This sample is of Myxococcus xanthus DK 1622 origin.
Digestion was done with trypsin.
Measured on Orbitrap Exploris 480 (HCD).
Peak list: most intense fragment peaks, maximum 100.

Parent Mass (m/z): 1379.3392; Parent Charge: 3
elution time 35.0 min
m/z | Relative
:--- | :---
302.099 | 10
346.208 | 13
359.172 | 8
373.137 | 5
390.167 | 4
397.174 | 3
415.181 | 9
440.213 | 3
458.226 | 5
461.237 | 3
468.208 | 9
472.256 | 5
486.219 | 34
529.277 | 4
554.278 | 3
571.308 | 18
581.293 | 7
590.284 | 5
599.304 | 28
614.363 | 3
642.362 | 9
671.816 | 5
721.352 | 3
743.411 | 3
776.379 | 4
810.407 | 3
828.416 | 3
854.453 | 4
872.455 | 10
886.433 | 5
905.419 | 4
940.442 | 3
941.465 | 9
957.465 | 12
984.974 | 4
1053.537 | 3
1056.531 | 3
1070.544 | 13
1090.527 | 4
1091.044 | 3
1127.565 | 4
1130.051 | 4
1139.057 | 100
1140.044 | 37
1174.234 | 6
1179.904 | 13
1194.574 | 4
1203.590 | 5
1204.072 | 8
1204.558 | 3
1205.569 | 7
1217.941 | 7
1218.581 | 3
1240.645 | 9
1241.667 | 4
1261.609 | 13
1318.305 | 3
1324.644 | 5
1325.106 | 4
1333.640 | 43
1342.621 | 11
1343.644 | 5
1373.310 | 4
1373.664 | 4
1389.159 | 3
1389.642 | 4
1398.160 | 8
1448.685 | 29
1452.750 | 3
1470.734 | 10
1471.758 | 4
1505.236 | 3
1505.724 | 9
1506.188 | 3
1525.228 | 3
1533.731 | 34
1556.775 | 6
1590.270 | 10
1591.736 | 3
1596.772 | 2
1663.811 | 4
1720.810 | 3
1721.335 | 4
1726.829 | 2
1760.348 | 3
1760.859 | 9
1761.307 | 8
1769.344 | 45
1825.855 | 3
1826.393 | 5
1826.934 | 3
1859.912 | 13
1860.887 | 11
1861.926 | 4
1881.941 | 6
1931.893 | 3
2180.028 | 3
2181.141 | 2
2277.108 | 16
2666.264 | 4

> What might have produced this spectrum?
ALN[Deamidated]GEIPNFIGITEPYEPPNSPEVTIHSNVESVEDGAAK - fairly high

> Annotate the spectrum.
346.208: y4+; 461.237: y5+; 590.284: y6+; 776.379: y8+; 905.419: y9+; 1205.569: y12+; 1342.621: y13+; 671.816: y13++; 1556.775: y15+; 828.416: y16++; 1881.941: y18+; 941.465: y18++; 984.974: y19++; 2180.028: y21+; 1090.527: y21++; 2277.108: y22+; 1139.057: y22++; 1203.590: y23++; 2666.264: y25+; 1333.640: y25++; 1398.160: y26++; 1448.685: y27++; 1505.236: y28++; 1533.731: y29++; 1590.270: y30++; 1663.811: y31++; 1720.810: y32++; 1769.344: y33++; 486.219: b5+; 599.304: b6+; 810.407: b8+; 957.465: b9+; 1070.544: b10+; 1127.565: b11+; 1240.645: b12+; 1470.734: b14+; 1859.912: b17+; 1130.051: y22-H2O++; 1194.574: y23-H2O++; 1324.644: y25-H2O++; 1325.106: y25-NH3++; 1389.159: y26-H2O++; 1389.642: y26-NH3++; 1525.228: y29-NH3++; 1760.348: y33-H2O++; 1760.859: y33-NH3++; 468.208: b5-H2O+; 581.293: b6-H2O+; 940.442: b9-NH3+; 1053.537: b10-NH3+; 1452.750: b14-H2O+; 458.226: a5+; 571.308: a6+; 1373.310: p-H2O+++; 1373.664: p-NH3+++; 302.099: internal-N[Deamidated]GE; 359.172: internal-PNF; 373.137: internal-EDGA; 390.167: internal-EPY; 415.181: internal-LN[Deamidated]GE; 472.256: internal-IPNF; 529.277: internal-PNFIG; 642.362: internal-PNFIGI

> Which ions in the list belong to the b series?
b5, b6, b8, b9, b10, b11, b12, b14 and b17.